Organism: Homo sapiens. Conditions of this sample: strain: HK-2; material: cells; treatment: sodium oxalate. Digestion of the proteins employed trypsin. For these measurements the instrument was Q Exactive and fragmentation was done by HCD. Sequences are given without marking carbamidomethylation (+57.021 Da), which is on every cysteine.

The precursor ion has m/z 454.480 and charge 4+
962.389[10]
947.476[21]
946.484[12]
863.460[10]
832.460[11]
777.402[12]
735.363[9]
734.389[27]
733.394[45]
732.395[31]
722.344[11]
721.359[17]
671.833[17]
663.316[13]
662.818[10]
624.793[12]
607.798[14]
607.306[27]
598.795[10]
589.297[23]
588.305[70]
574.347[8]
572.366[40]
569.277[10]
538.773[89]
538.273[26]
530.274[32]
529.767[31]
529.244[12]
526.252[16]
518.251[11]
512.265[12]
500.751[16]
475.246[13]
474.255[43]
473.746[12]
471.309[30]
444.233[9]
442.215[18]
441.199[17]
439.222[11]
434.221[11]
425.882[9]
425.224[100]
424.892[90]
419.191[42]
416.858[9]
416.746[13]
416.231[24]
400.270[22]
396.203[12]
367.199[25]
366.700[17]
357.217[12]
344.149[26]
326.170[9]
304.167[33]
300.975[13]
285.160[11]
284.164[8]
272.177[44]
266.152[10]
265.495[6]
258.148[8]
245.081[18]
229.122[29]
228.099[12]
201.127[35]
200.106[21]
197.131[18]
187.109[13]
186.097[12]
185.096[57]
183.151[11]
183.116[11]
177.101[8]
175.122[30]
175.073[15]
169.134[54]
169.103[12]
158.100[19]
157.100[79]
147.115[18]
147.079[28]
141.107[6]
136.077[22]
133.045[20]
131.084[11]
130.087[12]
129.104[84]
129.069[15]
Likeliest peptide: SSAQVEGGVHSLHSYEK
Match confidence: 90%
Formula: C77H119N23O28
Calculated mass: 1813.8595 Da
Intensity explained: 17%
Bonds covered: 10 of 16
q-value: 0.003
Protein match: Inosine-5'-monophosphate dehydrogenase 2 (IMPDH2, P12268)
Location: 495-511
Taxon: Homo sapiens
Specificity: one end was not made by the enzyme
Residues the ladder does not order: A3-Q4, H10-L12, Y15-E16
Labelled peaks: 129.10 y1-H2O | 130.09 y1-NH3 | 136.08 Imm-Y | 147.08 a2 | 147.12 y1 | 175.07 b2 | 228.10 b3-H2O | 258.15 y2-H2O | 367.20 y9³⁺ | 439.22 y3 | 500.75 y8²⁺ | 526.25 y4 | 598.80 y11-NH3²⁺ | 607.31 y11²⁺ | 662.82 y12-H2O²⁺ | 663.32 y5 | 671.83 y12²⁺ | 721.36 y13²⁺